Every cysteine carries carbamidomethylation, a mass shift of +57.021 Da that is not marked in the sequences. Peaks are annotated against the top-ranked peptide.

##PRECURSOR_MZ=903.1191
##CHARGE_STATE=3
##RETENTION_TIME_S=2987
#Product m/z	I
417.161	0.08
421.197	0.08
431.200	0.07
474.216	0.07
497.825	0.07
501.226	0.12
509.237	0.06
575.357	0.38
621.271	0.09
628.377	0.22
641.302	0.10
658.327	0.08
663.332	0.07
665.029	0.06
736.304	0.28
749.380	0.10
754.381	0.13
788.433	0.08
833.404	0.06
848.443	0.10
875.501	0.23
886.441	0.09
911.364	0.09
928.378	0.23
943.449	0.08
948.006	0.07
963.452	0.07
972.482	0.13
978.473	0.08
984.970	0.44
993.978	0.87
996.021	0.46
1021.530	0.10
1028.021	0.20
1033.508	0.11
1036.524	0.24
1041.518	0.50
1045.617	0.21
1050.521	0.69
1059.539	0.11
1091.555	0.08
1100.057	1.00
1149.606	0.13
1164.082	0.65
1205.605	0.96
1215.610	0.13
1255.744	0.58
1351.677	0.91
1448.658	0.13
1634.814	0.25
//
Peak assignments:
mz,ion
509.237,y4
431.200,b4
658.327,b6 +NL
1036.524,b9 +LQH
1149.606,b10 +L
1351.677,b12 +SD
1634.814,b14 +PW
886.441,b15^2+ +H
943.449,b16^2+ +N
993.978,b17^2+ +T
1050.521,b18^2+ +I
1100.057,b19^2+ +V
1164.082,b20^2+ +Q
641.302,b6-17
754.381,b7-17
984.970,b17-18^2+
1041.518,b18-18^2+
1091.555,b19-17^2+
1205.605,b21-18^2+
421.197,int(PWH)
749.380,int(PWHNTI)
Sequence: GPFENLLQHLSDPWHNTIVQTFN
Conf.: near certain
Molecular formula: C124H179N33O36; Theoretical neutral mass: 2706.3190 Da; Precursor mass error: +6.1 ppm; Matched intensity: 62%; Cleavages seen: 12 of 22; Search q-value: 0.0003; Observed mass: 2706.335 Da; Residues whose order the peaks leave open: G1-E4, N5-L6, L7-H9, S11-D12, P13-W14, T21-N23

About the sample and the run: Biological source: Arabidopsis thaliana. Conditions of this sample: strain: Col-0; time: 2.5 weeks growth; medium: soil, 16 hour photoperiod. Peptides were produced with trypsin as the protease. The experiment used Q Exactive as its mass spectrometer.